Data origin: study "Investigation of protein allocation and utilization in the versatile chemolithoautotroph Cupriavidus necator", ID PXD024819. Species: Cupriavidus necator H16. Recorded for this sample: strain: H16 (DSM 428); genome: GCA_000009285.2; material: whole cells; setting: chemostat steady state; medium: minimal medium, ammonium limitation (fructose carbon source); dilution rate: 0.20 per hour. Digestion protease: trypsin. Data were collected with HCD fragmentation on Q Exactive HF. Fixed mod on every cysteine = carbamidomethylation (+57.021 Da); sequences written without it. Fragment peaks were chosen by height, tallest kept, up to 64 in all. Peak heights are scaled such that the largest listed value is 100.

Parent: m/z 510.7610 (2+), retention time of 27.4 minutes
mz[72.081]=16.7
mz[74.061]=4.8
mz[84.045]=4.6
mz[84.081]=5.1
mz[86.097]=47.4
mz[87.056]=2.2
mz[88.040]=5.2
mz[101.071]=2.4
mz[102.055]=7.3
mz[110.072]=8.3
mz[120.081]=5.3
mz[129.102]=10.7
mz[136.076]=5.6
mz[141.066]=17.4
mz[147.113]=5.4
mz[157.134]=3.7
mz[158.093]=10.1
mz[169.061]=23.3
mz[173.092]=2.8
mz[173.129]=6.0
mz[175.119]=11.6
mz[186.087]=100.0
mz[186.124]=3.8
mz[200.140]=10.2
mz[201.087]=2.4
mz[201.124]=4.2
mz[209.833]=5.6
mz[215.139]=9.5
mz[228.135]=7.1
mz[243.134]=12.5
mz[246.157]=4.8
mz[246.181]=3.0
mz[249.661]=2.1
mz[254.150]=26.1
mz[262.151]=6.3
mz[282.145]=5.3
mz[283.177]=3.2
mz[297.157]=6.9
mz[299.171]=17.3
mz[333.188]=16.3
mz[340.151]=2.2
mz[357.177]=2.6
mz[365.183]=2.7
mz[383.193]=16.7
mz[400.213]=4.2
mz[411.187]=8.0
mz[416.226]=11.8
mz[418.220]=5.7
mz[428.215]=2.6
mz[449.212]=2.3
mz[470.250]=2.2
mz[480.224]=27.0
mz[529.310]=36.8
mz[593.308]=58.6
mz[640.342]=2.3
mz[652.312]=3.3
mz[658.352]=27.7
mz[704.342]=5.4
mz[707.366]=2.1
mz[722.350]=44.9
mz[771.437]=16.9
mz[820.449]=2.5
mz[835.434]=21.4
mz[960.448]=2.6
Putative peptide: ANLELM[Oxidation]ASR 99%
Calculated mass: 1019.5070 Da | Precursor mass error: +0.5 ppm | Bond coverage: 7 of 8 | From protein: Glutathione S-transferase (H16_A1103, Q0KCM7) | Organism: Cupriavidus necator | Order not shown by the fragments: A1-N2
Ions assigned:
175.119 y1
262.151 y2
333.188 y3
480.224 y4
593.308 y5
297.157 y5^2
722.350 y6
835.434 y7
418.220 y7^2
186.087 b2
299.171 b3
428.215 b4
416.226 y4-CH4SO
529.310 y5-CH4SO
658.352 y6-CH4SO
704.342 y6-H2O
771.437 y7-CH4SO
169.061 b2-NH3
282.145 b3-NH3
411.187 b4-NH3
158.093 a2
200.140 internal-NL-CO
215.139 internal-LE-CO
228.135 internal-NL
243.134 internal-LE
357.177 internal-NLE
84.045 immonium E-H2O
86.097 immonium L/I
87.056 immonium N
102.055 immonium E